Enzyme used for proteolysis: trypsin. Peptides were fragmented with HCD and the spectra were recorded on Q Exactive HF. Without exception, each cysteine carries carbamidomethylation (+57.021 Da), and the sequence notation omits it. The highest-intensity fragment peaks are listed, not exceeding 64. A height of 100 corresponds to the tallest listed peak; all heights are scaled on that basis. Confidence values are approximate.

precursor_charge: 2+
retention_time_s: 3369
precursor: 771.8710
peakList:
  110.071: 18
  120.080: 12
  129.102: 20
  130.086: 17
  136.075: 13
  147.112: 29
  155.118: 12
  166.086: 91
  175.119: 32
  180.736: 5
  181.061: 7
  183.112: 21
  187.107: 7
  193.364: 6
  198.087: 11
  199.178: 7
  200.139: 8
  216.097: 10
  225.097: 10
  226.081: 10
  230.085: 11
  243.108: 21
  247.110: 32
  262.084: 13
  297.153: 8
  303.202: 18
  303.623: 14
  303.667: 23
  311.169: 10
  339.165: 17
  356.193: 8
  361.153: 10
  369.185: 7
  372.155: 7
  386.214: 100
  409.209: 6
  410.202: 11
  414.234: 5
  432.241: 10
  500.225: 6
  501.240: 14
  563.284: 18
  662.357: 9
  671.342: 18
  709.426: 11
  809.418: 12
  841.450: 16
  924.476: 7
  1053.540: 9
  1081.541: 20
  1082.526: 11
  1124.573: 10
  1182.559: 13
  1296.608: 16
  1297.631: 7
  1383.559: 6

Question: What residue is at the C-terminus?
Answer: Lysine, K.

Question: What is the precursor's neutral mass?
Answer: 1541.727 Da, obtained as 2 × (m/z − 1.00728).

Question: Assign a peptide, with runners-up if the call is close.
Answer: VM[+15.9949]NTGSQFVMEGVK (strong, 90%)

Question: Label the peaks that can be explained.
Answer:
120.080: imm. F
129.102: y1-18
130.086: y1-17
147.112: y1
183.112: b2-64
247.110: b2
297.153: b3-64
303.202: y3
361.153: b3
414.234: y4-18
432.241: y4
563.284: y5
662.357: y6
809.418: y7
1081.541: y10
1296.608: y12
Looks chimeric with: QNLAEM[+15.9949]GLAVDPNR/2 at m/z 772.38, with y1 175.119, b2 243.108, b3 356.193, y3 386.214, y4 501.240, y6 671.342, y8 841.450